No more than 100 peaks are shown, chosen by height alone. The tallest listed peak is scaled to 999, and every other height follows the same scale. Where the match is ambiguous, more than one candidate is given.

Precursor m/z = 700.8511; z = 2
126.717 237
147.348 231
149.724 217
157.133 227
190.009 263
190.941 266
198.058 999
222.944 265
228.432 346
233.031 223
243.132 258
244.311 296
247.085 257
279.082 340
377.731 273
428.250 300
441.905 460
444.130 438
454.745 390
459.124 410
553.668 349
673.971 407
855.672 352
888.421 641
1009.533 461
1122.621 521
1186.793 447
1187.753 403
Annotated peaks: 279.082 -> b2, 428.250 -> y4, 454.745 -> y8 2+, 1009.533 -> y9, 1122.621 -> y10
Sequence: MM(ox)LTFSVFPSPK
Estimated confidence: 45%
Also possible: M(ox)MLTFSVFPSPK (prob. 45%)
The site of the modification is ambiguous.

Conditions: organism=Arabidopsis thaliana. Proteolysis: trypsin. MS instrument: Q Exactive. Peaks come from MaxQuant's processed lists, in which most multiply charged fragments are given as 1+.